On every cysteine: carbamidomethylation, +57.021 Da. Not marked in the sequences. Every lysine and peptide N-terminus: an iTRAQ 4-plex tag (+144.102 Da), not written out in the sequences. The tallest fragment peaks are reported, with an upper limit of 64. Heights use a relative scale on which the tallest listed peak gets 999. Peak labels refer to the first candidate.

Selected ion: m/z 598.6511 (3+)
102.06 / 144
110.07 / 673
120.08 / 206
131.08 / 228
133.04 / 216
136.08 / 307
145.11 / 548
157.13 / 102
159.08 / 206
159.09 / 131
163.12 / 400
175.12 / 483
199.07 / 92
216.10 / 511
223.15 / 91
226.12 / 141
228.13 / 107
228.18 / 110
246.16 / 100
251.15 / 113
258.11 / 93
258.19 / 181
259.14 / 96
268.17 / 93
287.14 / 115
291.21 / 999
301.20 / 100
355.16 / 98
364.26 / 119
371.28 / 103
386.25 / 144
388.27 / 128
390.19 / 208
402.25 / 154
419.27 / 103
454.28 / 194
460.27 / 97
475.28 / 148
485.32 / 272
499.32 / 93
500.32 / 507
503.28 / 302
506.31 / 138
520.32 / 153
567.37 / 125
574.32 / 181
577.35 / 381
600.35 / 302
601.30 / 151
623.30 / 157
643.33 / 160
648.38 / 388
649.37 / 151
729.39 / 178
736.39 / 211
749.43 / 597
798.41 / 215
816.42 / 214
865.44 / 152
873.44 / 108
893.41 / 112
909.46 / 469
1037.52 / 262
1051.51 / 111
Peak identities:
291.21 → y1 +K
419.27 → y2 +Q
520.32 → y3 +T
649.37 → y4 +E
865.44 → y6 +SE
258.19 → b1 +L
386.25 → b3 +GA
485.32 → b4 +V
600.35 → b5 +D
729.39 → b6 +E
816.42 → b7 +S
402.25 → y2-NH3
798.41 → b7-H2O
228.13 → int GAV
102.06 → imm(E)
145.11 → whole tag
Matches:
  LGAVDESLSEETQK	99%
Mods: only the fixed ones | Calculated monoisotopic mass: 1792.9298 Da | Explained intensity: 28% | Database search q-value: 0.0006 | Organism: Mus musculus | Measured neutral mass: 1792.931 Da

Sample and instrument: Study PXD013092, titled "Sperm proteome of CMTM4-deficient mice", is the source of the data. The sample was taken from Mus musculus. The sample: material: sperm; itraq mix: Cmtm4 knockout and wild type. Digested with trypsin. Analysis was carried out on Q Exactive.